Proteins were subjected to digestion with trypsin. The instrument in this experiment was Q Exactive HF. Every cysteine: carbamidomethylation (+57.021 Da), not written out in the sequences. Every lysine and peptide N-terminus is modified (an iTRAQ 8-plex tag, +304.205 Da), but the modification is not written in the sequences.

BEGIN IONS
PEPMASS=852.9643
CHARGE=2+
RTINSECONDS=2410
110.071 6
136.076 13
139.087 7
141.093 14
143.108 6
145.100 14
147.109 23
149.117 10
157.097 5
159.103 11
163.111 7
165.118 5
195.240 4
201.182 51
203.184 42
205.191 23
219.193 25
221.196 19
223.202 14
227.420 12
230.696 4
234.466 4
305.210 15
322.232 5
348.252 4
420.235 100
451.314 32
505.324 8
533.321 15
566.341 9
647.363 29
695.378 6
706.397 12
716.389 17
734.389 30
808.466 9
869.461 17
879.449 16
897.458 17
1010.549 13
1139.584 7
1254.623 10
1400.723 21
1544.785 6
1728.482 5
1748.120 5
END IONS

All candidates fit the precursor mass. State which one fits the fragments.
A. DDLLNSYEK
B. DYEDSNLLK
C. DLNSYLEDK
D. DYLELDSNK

Answer: C (DLNSYLEDK).

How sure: 99%
Peak assignments: Y immonium = 136.076, intact tag = 305.210, b(1) = 420.235, y(1) = 451.314, a(2) = 505.324, b(2) = 533.321, y(2) = 566.341, b(3) = 647.363, y(3) = 695.378, a(4) = 706.397, b(4)-H2O = 716.389, b(4) = 734.389, y(4) = 808.466, a(5) = 869.461, b(5)-H2O = 879.449, b(5) = 897.458, b(6) = 1010.549, b(7) = 1139.584, b(8) = 1254.623